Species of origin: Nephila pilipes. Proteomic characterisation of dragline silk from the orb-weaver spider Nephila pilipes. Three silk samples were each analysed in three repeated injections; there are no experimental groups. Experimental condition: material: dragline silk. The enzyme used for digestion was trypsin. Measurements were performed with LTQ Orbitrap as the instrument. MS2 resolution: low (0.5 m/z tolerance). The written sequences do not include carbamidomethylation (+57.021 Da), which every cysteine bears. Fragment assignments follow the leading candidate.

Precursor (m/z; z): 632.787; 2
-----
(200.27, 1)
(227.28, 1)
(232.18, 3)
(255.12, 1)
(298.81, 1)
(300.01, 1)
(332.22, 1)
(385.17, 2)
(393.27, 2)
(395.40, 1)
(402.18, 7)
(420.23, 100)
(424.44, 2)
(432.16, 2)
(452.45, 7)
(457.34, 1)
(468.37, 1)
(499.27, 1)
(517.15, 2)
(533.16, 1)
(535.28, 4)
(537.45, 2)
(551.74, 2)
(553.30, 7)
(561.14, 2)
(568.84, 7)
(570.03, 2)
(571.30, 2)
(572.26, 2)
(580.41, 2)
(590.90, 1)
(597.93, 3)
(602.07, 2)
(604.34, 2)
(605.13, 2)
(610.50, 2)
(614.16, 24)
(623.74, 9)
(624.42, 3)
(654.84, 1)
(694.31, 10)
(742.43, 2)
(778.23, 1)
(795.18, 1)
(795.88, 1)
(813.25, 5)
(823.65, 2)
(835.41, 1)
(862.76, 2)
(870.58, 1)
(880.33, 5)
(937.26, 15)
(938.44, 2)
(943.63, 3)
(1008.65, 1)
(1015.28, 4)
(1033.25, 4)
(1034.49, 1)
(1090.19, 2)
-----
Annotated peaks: [(232.18, "y2 +GR"), (694.31, "y7"), (880.33, "y9 +GE"), (937.26, "y10 +G"), (568.84, "y13²⁺ +AGA"), (385.17, "b6"), (813.25, "b11"), (1033.25, "b13 +GY"), (553.30, "b8-H2O"), (1015.28, "b13-H2O"), (623.74, "prec-H2O²⁺"), (938.44, "y10 M+1")]
Peptide call: GAAGAGGEGGQGYGR, 0.99
Modified residues: none; Molecular formula: C50H77N19O20; Share of listed intensity explained: 26%; Protein match: Major ampullate spidroin 3C variant 1 (MaSp3C1, A0A8X6USJ2); Residues: 356-370; Protein's organism: Nephila pilipes; Precursor neutral mass: 1263.559 Da; Cleavage: one end was not made by the enzyme; Residues the ladder does not order: G1-A2, A3-A5, G7-E8, G9-Q11, G12-Y13, G14-R15